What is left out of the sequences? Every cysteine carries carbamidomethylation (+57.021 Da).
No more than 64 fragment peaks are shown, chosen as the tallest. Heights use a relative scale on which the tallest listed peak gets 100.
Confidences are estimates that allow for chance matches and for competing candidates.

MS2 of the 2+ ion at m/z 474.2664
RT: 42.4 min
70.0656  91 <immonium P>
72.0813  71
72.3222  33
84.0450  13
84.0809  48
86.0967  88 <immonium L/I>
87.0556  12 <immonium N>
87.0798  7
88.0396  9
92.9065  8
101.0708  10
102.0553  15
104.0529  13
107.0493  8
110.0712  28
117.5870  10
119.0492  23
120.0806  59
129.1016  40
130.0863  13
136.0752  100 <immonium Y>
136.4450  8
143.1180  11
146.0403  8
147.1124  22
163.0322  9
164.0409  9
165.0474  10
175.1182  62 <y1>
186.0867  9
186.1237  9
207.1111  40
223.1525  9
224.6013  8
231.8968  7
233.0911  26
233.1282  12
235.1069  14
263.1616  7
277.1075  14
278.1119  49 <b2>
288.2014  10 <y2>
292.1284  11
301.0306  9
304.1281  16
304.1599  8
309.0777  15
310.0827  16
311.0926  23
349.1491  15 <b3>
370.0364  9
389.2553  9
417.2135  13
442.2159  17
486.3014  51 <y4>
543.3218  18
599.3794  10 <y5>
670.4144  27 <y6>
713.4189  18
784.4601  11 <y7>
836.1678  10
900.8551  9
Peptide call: YNALPTLR
Confidence in the match: firm
Alternative assignments: none
PTMs: none | Formula: C43H70N12O12 | Bond coverage: 6 of 7 | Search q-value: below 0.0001 | Protein match: Transporter (NITMOv2_1616, A0A0K2GAS0) | Taxon: Nitrospira moscoviensis | Neutral mass: 946.518 Da | Residues whose order the peaks leave open: P5-T6

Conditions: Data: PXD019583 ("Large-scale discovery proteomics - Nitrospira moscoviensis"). The sample analysed here came from Nitrospira moscoviensis. The sample: run type: fraction series; strain: M-1; genome: NZ_CP011801.1; material: cells; medium: NOB mineral salts medium with nitrite; setting: membrane bioreactor, steady state; extract: soluble protein fraction, high pH reversed-phase fractionated; fraction: high pH fraction 8. Enzyme: trypsin. MS instrument: Q Exactive.